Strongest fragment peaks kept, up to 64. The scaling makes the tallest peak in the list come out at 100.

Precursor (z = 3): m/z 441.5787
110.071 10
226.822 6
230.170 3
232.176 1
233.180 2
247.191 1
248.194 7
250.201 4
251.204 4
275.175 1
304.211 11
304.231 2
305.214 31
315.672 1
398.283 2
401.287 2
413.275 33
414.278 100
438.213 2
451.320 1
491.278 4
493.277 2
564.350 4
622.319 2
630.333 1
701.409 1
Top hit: [TMTpro]-ADMHYIIR
Certainty: 90%
Modifications: a TMTpro tag on the N-terminus | Monoisotopic mass: 1321.7137 Da | Precursor error: +0.4 ppm | Matched intensity: 22% | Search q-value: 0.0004 | Neutral mass: 1321.714 Da
Fragment assignments:
110.071 imm. H
305.214 intact tag
401.287 y3
491.278 b2
564.350 y4
622.319 b3
701.409 y5

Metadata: Protein cleavage by trypsin. The experiment used Orbitrap Fusion Lumos as its mass spectrometer.